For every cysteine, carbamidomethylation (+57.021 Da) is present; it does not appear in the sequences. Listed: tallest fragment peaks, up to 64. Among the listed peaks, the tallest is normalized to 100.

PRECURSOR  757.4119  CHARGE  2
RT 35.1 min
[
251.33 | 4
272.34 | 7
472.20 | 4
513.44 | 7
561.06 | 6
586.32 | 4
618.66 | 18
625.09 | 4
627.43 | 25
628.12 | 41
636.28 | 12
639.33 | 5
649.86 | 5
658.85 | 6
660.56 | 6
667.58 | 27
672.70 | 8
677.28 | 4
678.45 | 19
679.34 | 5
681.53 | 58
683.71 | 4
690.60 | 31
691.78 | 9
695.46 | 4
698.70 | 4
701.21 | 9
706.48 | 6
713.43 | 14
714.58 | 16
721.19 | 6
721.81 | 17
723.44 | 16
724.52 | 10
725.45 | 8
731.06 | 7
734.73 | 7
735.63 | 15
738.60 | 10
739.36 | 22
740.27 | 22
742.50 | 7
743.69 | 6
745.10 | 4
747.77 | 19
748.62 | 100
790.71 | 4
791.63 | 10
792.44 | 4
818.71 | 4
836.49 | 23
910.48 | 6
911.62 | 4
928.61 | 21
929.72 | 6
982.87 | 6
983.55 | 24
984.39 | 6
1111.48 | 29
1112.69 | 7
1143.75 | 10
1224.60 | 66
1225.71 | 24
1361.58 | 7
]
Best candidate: IEQSQHLFQIHK[Label:13C(6)]
Estimated confidence: 99%
PTMs: a heavy SILAC label on K12
Monoisotopic mass: 1512.8144 Da
Explained intensity: 55%
Precursor neutral mass: 1512.809 Da
Labelled peaks: 748.62 -> p-18^2+ | 1224.60 -> b10 | 681.53 -> b11^2+ | 1111.48 -> b9 | 627.43 -> y10-18^2+ | 1225.71 -> b10 13C | 983.55 -> b8 | 836.49 -> b7 | 928.61 -> y7 | 678.45 -> y5 | 723.44 -> b6 | 636.28 -> y10^2+ | 1143.75 -> y9 | 791.63 -> y6 | 724.52 -> b6 13C | 701.21 -> y11^2+ | 513.44 -> y4-18 | 984.39 -> b8 13C | 929.72 -> y7 13C | 706.48 -> b6-17 | 679.34 -> y5 13C | 586.32 -> b5 | 695.46 -> a6 | 792.44 -> y6 13C

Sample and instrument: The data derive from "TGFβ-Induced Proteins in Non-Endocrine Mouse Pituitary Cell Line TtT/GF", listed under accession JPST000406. organism=Mus musculus. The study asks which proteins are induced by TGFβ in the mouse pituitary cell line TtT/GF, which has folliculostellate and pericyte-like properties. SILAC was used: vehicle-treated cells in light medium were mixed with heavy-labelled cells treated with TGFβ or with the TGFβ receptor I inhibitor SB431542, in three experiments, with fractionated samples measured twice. Conditions of this sample: strain: TtT/GF; material: cultured cells; silac mix: vehicle (light) and TGFβ (heavy); fraction: fraction 16. Digestion: trypsin. Source instrument: LTQ Orbitrap. Expect fragment mass errors of up to 0.5 m/z.